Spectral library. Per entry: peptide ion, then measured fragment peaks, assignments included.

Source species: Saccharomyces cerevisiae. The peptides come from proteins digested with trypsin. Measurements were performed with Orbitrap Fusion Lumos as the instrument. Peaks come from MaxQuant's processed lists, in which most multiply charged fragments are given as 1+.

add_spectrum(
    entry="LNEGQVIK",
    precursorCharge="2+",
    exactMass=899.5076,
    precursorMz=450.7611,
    mz=np.array([787.4304,673.3893,658.3534,544.3467,770.4055,215.1395,529.3104,183.1131,228.1346,260.1975,211.1082,243.1344,315.1306,528.2419,414.1990,359.2664,429.1736,655.3781,590.2908,297.1202,752.3954,412.1472,285.1565,511.2158,244.0932,373.2206,200.1397,272.1723,1306.6801,494.1863,186.0877,597.2272,255.1457,207.1132,737.3610,513.3525,396.1887,640.3461,216.0983,624.2985]),
    intensity=np.array([100,74,62,50,48,33,28,28,28,27,19,18,15,15,15,14,13,13,12,12,11,11,10,10,10,9,9,9,8,8,8,8,8,7,7,7,6,6,6,6]),
    assignment=["y7","y6","","y5","y7-NH3","","","","b2","y2","b2-NH3","","int EGQ","","b4","y3","int NEGQ","y6-H2O","","int EGQ-H2O","","","int GQV","","int NE","","a2","","","","int GQ","","","","","","b4-H2O","","int NE-CO","b6-NH3"]
)
Assignment confidence: 99%

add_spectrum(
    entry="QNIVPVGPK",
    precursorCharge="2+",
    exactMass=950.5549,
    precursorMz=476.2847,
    mz=np.array([497.3091,933.5529,596.3776,780.3979,301.1875,674.3478,311.1719,709.4621,339.1666,249.1596,393.2142,187.1078,244.1659,225.0986,294.1454,437.2514,226.0824,787.4322,823.5049,633.3290,916.5258,837.3920,736.4070,243.1090,338.1827,545.3056,750.3538,347.1930,690.3947,562.2925,334.1405,400.2567,779.3942,410.2407,632.3258,521.3165,181.0610,226.1552,479.2979,197.1035]),
    intensity=np.array([100,57,30,27,27,22,21,18,15,15,12,12,11,10,10,10,9,8,7,7,7,6,6,6,6,6,5,5,5,5,5,5,5,5,5,4,4,4,4,4]),
    assignment=["y5","","y6","","y3","","","y7","b3-NH3","y5(2+)","","","y2","b2-H2O","","b4-H2O","b2-NH3","","y8","","","","","b2","b3-H2O","","","","b7-H2O","","","y4","","","","","","y2-H2O","",""]
)
Assignment confidence: 99%

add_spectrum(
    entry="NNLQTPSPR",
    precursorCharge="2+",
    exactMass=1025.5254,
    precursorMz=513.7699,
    mz=np.array([591.3370,960.5026,685.3643,456.2570,557.3054,798.4475,229.0932,186.1238,342.1773,214.1188,943.4766,272.1720,184.0714,325.1508,212.0666,668.3500,900.4076,747.3940,660.3606,667.3524,423.7349,201.0983,255.1450,539.2958,359.2045,929.3913,323.1765,195.0400,923.4634,481.6194,689.3316,303.1454,520.2074,346.0293,226.1185,753.3464,502.8879,922.4821,253.2027,496.7440]),
    intensity=np.array([100,77,26,17,16,15,14,13,7,6,6,5,4,4,3,3,3,3,3,2,2,2,2,2,2,2,2,2,2,2,2,2,2,1,1,1,1,1,1,1]),
    assignment=["","","y6","y4","y5","y7","b2","","b3","","","y2","","b3-NH3","b2-NH3","","","","","y6-H2O","","a2","y2-NH3","y5-H2O","y3","","","","","","","","","","","","","","",""]
)
Assignment confidence: 99%

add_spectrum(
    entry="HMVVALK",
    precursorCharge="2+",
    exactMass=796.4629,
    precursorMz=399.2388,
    mz=np.array([333.1930,269.1073,538.2818,684.3479,251.1508,352.1625,467.2462,797.4708,193.1088,368.1765,334.1519,234.1243,547.2892,316.1667,260.1976,350.1654,294.1818,448.2199,660.4127,529.3719,288.1714,404.2267,510.2869,612.3217,635.3276,330.1855,223.1559,237.1351,401.2209,331.2346,465.2470,439.2130,270.1818,244.1662,209.1403,241.1124,231.1166,430.3036,187.1445,196.1450]),
    intensity=np.array([100,93,83,82,72,70,56,56,51,47,35,34,33,32,28,28,28,27,26,24,23,22,22,21,21,21,21,20,20,19,19,18,18,17,17,15,15,15,12,12]),
    assignment=["","b2","b5","","","","b4","precursor","","b3","","b4(2+)","","","y2","b3-H2O","","","y6","y5","","","a5","","","int MVV","","","int MVVA","y3","","","int VVA","","","a2","","y4","",""]
)
Assignment confidence: 99%

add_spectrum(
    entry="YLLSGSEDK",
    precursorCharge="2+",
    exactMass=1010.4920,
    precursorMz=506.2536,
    mz=np.array([735.3525,249.1600,622.2682,277.1552,207.1131,848.4371,535.2360,736.3442,262.1398,717.3409,672.3313,260.1973,777.3169,235.1082,899.3918,835.3931,814.3947,589.2471,586.2943,373.1727,607.2872,604.2584,247.1445,478.2143,201.1237,258.1082,508.2174,620.3192,838.3380,185.1652,225.0987,341.1943,845.4482,284.1716,199.1807,458.1532,668.3732,543.2905,191.1180,661.3507]),
    intensity=np.array([100,96,56,35,19,19,19,14,13,10,10,10,8,7,6,6,6,5,4,4,4,4,4,4,3,3,3,3,3,3,3,3,3,3,3,2,2,2,2,2]),
    assignment=["y7","a2","y6","b2","","y8","y5","y7 isotope","y2","y7-H2O","","","","","","","","","","y3-H2O","","y6-H2O","","y4","int LS","","","","","","","","","","","","","","",""]
)
Assignment confidence: 99%